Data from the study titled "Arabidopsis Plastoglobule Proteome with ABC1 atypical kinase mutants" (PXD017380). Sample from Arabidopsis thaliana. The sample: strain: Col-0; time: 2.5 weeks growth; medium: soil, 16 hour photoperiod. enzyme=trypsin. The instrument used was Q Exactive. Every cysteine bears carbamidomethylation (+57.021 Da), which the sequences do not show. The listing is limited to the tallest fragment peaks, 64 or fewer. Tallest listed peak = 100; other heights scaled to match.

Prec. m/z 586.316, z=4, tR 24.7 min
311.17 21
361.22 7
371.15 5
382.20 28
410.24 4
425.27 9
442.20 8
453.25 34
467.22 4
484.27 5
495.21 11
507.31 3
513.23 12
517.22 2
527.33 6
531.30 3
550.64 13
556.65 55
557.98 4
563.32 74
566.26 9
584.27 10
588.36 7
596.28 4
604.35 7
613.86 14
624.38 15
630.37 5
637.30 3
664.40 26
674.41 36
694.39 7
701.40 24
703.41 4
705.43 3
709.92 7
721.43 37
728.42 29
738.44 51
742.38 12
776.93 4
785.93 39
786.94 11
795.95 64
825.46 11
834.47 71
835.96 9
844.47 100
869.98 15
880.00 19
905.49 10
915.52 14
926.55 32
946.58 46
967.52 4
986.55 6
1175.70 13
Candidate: DSPAAAAAPDGATATKPKPPP(+15.99)IGPK 0.35; or DSPAAAAAPDGATATKPKPPPIGP(+15.99)K 0.35; or another sequence or form 0.30
Observed mass: 2341.235 Da
Marked peaks (best match): 527.33 is y5, 624.38 is y6, 721.43 is y7, 361.22 is y7++, 425.27 is y8++, 946.58 is y9, 1175.70 is y11, 588.36 is y11++, 674.41 is y13++, 709.92 is y14++, 738.44 is y15++, 795.95 is y16++, 844.47 is y17++, 563.32 is y17+++, 880.00 is y18++, 915.52 is y19++, 986.55 is y21++, 442.20 is b5, 513.23 is b6, 584.27 is b7, 701.40 is y14-NH3++, 786.94 is y16-H2O++, 835.96 is y17-NH3++, 566.26 is b7-H2O, 637.30 is b8-H2O, 311.17 is int PAAA, 453.25 is int PAAAAA